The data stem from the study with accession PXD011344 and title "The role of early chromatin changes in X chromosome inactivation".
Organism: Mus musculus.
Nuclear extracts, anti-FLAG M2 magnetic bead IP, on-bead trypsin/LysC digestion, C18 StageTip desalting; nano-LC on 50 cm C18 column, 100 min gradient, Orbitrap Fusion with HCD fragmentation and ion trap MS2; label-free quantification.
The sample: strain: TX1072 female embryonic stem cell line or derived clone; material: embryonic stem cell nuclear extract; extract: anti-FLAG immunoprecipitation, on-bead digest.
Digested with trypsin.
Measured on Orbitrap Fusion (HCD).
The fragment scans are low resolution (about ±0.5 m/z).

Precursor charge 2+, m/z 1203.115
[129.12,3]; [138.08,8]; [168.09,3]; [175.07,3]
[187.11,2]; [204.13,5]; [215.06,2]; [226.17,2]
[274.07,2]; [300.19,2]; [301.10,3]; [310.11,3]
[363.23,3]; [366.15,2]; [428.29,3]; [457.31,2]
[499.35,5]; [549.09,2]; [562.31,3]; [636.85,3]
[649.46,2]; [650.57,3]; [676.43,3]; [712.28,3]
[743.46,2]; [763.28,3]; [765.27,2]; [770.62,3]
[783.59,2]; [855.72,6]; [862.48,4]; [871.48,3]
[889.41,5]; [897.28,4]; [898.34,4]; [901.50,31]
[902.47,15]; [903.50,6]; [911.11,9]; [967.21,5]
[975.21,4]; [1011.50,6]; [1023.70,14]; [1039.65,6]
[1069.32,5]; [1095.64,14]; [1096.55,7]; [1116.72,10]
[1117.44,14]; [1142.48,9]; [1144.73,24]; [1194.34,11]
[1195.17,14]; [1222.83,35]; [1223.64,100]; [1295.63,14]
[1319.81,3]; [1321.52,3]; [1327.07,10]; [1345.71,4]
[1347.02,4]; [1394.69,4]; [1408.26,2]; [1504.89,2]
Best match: LTLEQGQQLVAEGHPGANQASTR - 0.99
PTMs: none
Elemental formula: C100H165N33O36
Calculated monoisotopic mass: 2404.2095 Da
From protein: Spectrin beta chain (Sptbn2, Q68FG2)
Protein positions: 699-721
Residues the ladder does not order: L1-T2, G6-Q7, Q8-L9, A11-E12, G13-H14, P15-A17, Q19-A20, S21-T22
Peak labels: y_1+ (175.07) | y_3+ (363.23) | y_5+ (562.31) | y_6+ (676.43) | y_9+ (901.50) | y_11+ (1095.64) | y_13+ (1295.63) | y_14+ (1394.69) | y_18++ (911.11) | y_19++ (975.21) | y_20++ (1039.65) | b_2+ (215.06) | b_4+ (457.31) | b_7+ (770.62) | b_9+ (1011.50) | b_14+ (1504.89) | b_3-H2O+ (310.11) | a_2+ (187.11) | a_3+ (300.19) | precursor-H2O++ (1194.34) | y_9+ M+1 (902.47) | y_11+ M+1 (1096.55)